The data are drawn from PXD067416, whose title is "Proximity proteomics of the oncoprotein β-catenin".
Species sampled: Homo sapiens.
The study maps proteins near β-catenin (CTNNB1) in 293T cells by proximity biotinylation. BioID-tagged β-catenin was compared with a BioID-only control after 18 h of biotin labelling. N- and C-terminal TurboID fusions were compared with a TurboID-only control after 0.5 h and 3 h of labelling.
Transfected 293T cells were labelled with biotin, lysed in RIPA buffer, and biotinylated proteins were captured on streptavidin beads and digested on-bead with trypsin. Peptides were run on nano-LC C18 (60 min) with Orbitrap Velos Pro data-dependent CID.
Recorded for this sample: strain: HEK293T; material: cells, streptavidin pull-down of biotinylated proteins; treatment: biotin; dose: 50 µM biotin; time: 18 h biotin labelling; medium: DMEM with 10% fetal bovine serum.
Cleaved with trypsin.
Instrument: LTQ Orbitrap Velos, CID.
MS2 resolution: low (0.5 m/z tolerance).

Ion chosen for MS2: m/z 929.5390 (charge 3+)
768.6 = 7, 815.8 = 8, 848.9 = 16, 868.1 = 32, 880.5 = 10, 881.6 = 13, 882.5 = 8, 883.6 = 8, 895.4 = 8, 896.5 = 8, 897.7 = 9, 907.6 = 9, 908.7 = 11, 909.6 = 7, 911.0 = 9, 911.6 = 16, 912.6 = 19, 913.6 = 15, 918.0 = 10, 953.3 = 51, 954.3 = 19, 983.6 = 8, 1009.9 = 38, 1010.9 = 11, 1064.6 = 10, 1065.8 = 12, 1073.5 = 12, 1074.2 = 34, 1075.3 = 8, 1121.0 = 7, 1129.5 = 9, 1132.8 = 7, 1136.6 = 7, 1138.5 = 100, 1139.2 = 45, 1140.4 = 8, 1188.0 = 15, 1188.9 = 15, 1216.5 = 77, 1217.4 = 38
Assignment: ALGLGVEQLPVVFEDVVLHQATILPK picked at isotope +1 [medium, 75%]; alternatively ALGLGVEQLPVVFEDVVLHQ[Deamidated]ATILPK [very low, 10%]
Organism: Homo sapiens
Peak labels under the best match: b8 (768.6), y23^3+ (848.9), y24^3+ (868.1), b9 (881.6), b9 isotope (882.5), b17^2+ (883.6), y8 (907.6), y17^2+ (953.3), y18^2+ (1009.9), y19^2+ (1073.5), y20^2+ (1138.5), y21^2+ (1188.0), y22^2+ (1216.5)